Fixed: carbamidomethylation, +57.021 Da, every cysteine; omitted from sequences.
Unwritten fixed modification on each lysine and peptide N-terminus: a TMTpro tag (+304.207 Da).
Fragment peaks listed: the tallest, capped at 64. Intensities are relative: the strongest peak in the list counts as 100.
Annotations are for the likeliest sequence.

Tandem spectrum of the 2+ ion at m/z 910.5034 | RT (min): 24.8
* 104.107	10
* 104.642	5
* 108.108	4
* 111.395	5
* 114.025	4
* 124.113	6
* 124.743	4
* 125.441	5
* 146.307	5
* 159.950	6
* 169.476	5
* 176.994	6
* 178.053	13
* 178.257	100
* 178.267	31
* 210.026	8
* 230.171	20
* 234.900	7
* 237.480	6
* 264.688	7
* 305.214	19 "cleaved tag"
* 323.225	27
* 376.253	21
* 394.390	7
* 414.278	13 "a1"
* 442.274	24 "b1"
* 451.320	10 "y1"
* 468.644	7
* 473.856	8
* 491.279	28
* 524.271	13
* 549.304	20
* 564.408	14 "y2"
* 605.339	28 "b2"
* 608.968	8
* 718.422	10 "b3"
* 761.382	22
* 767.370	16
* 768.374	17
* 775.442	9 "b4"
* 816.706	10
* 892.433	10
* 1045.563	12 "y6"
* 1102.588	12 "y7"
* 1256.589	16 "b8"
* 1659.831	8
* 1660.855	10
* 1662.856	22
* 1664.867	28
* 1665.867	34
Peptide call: HYLGHNDDIK
Estimated confidence: 0.99
Also possible: none in contention
Modified residues: only the fixed ones | Precursor mass error: +2.7 ppm | Matched intensity: 22% | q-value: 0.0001 | Source protein: Echinoderm microtubule-associated protein-like 2 (Eml2, Q7TNG5) | Position in protein: 100-109

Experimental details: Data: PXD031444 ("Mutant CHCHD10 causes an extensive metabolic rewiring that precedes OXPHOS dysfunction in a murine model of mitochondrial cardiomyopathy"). Species: Mus musculus. Conditions of this sample: material: heart. Proteins were subjected to digestion with trypsin. Spectra from Orbitrap Fusion Lumos, fragmentation method HCD.